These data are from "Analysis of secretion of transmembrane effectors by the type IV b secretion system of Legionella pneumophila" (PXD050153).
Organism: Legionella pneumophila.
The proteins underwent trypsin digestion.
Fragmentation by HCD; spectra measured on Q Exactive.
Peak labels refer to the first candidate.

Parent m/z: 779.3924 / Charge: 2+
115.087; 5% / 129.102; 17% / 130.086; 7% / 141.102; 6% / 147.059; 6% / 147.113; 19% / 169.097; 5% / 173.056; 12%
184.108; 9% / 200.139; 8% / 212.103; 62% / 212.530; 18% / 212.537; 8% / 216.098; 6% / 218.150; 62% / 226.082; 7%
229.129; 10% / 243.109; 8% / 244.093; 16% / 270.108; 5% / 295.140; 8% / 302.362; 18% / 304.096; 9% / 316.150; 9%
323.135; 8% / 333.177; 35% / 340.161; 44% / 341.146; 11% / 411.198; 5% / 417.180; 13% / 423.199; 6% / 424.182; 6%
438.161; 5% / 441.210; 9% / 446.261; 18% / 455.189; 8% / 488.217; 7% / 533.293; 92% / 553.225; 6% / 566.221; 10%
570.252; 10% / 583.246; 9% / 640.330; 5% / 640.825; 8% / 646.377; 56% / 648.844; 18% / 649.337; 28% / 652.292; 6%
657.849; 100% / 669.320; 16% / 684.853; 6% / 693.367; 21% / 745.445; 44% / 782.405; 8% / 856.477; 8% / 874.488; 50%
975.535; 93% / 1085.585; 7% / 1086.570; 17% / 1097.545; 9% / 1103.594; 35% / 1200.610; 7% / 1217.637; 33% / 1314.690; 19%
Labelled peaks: y1-H2O at 129.102, y1-NH3 at 130.086, int. AP-CO at 141.102, y1 at 147.113, int. AP at 169.097, b2 at 173.056, int. PN-CO at 184.108, y2-H2O at 200.139, int. PN at 212.103, a3 at 216.098, y2 at 218.150, b3-H2O at 226.082, int. NQ at 243.109, b3 at 244.093, y3-NH3 at 316.150, b4-H2O at 323.135, y3 at 333.177, int. PNQ at 340.161, b4 at 341.146, int. APNQ at 411.198, b5-NH3 at 438.161, int. PNQT at 441.210, y4 at 446.261, b5 at 455.189, y5 at 533.293, b6-NH3 at 566.221, int. PNQTE at 570.252, b6 at 583.246, y6 at 646.377, y12-H2O^2+ at 648.844, y12-NH3^2+ at 649.337, y12^2+ at 657.849, int. PNQTEV at 669.320, y13-NH3^2+ at 684.853, y13^2+ at 693.367, y7 at 745.445, y8-H2O at 856.477, y8 at 874.488, y9 at 975.535, y10-H2O at 1085.585, y10-NH3 at 1086.570, y10 at 1103.594, y11-NH3 at 1200.610, y11 at 1217.637, y12 at 1314.690
ID: GDAPNQTEVISLDAK, 99%
Modifications: none
Molecular formula: C65H108N18O26
Precursor error: +1.3 ppm
Intensity explained: 87%
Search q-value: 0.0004
Precursor neutral mass: 1556.770 Da
Stretches of unproven order: G1-D2